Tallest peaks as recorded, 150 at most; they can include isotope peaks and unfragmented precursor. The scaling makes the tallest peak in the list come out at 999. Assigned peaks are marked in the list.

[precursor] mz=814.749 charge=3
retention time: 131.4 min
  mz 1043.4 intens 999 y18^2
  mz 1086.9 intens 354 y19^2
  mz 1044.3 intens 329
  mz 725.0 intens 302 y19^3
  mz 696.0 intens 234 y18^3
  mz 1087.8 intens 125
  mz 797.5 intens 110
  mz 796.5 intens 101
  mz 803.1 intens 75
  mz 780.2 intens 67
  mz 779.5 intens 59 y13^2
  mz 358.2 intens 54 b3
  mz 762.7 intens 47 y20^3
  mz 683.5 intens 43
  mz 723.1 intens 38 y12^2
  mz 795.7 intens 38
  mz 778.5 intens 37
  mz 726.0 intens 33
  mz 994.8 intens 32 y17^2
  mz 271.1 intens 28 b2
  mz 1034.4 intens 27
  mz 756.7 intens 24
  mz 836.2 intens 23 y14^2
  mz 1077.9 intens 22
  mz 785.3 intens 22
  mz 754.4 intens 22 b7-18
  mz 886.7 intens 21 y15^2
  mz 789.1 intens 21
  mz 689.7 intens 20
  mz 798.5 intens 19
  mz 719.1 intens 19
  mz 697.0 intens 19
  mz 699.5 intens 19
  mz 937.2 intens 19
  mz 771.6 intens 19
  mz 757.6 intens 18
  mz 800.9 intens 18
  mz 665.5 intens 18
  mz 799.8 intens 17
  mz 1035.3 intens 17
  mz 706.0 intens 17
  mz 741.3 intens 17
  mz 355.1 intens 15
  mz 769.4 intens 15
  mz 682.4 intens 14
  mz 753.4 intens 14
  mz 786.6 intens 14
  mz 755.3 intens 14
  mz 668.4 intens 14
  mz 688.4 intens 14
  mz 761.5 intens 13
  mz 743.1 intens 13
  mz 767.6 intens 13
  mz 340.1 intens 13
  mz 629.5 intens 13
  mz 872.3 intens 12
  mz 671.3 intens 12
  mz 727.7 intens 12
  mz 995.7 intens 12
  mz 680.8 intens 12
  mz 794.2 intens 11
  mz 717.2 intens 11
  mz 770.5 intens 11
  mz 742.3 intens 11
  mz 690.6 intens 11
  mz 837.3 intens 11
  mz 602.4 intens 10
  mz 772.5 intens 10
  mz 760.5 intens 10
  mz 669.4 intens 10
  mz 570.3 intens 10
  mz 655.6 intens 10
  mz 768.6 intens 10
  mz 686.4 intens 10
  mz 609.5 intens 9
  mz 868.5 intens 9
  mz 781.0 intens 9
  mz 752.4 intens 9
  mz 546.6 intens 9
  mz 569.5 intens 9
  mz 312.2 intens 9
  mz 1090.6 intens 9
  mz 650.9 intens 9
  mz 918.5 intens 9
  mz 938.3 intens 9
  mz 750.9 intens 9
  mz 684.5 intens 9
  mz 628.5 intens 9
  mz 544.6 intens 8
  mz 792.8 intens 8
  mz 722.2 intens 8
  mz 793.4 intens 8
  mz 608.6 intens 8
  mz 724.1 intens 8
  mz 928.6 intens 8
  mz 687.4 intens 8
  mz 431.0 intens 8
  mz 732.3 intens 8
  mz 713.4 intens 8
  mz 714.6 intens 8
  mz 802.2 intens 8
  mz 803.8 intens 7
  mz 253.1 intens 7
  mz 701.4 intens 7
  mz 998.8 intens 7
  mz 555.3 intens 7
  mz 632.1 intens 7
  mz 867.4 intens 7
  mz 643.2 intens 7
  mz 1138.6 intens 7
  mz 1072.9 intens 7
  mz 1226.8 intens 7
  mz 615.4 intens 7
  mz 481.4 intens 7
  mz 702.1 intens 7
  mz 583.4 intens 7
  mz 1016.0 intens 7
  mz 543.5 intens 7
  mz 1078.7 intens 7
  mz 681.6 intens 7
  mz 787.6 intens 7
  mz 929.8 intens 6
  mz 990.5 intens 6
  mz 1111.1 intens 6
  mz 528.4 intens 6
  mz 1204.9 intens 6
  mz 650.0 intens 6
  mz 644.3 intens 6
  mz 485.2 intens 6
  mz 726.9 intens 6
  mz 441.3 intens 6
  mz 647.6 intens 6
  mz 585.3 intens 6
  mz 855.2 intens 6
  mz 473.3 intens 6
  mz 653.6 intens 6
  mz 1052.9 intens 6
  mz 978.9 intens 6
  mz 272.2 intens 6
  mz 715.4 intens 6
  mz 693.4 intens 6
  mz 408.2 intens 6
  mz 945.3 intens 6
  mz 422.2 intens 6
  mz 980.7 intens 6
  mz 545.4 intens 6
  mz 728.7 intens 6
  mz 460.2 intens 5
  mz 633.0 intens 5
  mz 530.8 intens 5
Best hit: (+27.99)-EISPDTTLLDLQNNDISELRK
P(correct): 40%
Measured neutral mass: 2441.225 Da

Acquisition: Species sampled: Homo sapiens. Conditions of this sample: material: carotid atherosclerotic plaque tissue; clinical group: carotid atherosclerosis; method: SDS-PAGE in-gel tryptic digest, label-free LC-MS/MS; fraction: gel band 1. Enzyme used for proteolysis: trypsin. Ions fragmented via CID. Fragments were measured at unit resolution, so match them within 0.5 m/z.